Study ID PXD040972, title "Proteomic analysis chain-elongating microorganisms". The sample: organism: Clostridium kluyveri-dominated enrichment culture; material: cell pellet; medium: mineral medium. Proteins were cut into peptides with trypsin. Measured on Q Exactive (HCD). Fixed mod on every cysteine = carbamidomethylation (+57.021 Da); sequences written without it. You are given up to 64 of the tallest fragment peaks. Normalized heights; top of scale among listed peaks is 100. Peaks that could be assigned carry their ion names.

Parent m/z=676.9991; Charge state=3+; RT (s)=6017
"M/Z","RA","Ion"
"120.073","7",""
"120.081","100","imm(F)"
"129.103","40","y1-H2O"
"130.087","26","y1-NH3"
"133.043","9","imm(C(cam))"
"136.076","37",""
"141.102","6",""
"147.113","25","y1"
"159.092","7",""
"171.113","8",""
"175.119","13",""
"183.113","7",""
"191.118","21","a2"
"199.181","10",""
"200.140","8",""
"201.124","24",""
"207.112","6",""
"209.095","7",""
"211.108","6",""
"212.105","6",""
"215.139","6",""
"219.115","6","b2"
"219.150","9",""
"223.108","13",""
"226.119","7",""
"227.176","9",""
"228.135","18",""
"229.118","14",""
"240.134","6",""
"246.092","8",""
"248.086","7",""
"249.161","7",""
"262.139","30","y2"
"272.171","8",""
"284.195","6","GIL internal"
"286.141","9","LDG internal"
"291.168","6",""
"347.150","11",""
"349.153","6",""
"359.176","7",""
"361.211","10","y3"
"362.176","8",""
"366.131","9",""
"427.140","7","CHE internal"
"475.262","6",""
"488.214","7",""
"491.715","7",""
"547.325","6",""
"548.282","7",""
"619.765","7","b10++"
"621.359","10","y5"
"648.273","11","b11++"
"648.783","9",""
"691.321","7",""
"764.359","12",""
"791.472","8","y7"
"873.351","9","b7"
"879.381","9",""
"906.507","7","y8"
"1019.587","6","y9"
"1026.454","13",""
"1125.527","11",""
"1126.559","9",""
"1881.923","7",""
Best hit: AFCHEIDHLDGILFVDK (confidence 0.99)
Modified residues: only the fixed ones
Mass error: -1.0 ppm
Intensity explained: 45%
Bonds covered: 10 of 16
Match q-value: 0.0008
Measured neutral mass: 2027.975 Da
Order taken from the database: A1-F2, C3-D7, L13-F14